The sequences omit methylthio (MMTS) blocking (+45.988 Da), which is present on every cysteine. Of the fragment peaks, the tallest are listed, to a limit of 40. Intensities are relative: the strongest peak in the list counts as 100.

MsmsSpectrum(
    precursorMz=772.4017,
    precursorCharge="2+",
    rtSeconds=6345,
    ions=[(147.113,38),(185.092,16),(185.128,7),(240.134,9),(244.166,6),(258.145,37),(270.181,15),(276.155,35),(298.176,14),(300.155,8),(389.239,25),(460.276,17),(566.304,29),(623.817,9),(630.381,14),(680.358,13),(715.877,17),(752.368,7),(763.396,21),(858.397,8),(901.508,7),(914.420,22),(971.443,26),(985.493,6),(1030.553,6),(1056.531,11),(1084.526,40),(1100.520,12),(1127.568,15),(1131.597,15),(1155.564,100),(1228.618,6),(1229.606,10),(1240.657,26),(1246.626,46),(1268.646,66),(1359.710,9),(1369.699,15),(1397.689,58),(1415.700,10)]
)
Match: (ac)-AAIDTERDGLALEK (0.99)
Calculated mass: 1542.7890 Da; Share of listed intensity explained: 93%; Cleavages seen: 12 of 13; Source protein: Arginine/serine-rich coiled-coil protein 2 (Rsrc2, S4R2L4); Location: 2-15; Taxon: Mus musculus; Order not fixed by the main ion series: R7-D8
Peak labels:
147.113: y1
185.092: b2
185.128: internal AI
258.145: y2-H2O
270.181: a3
276.155: y2
298.176: b3
300.155: internal AID
389.239: y3
460.276: y4
566.304: y10++
623.817: y11++
630.381: y6
680.358: y12++
715.877: y13++
763.396: precursor-H2O++
901.508: y8
914.420: b8
971.443: b9
1030.553: y9
1056.531: a10
1084.526: b10
1127.568: a11
1131.597: y10
1155.564: b11
1228.618: y11-H2O
1229.606: y11-NH3
1240.657: a12
1246.626: y11
1268.646: b12
1359.710: y12
1369.699: a13
1397.689: b13

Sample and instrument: organism=Mus musculus. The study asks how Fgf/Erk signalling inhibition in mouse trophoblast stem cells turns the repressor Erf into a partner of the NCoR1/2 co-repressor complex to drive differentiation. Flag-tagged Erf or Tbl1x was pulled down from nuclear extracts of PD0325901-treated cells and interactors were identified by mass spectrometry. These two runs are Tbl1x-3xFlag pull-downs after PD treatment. Sample conditions: strain: TSGFP trophoblast stem cell line; material: trophoblast stem cells; genotype: Tbl1x-3xFlag overexpression; treatment: PD0325901; dose: 3 µM; extract: anti-FLAG co-immunoprecipitation of nuclear extract, on-bead digest; method: Orbitrap Fusion Lumos. Enzyme: trypsin. Fragmentation type: HCD.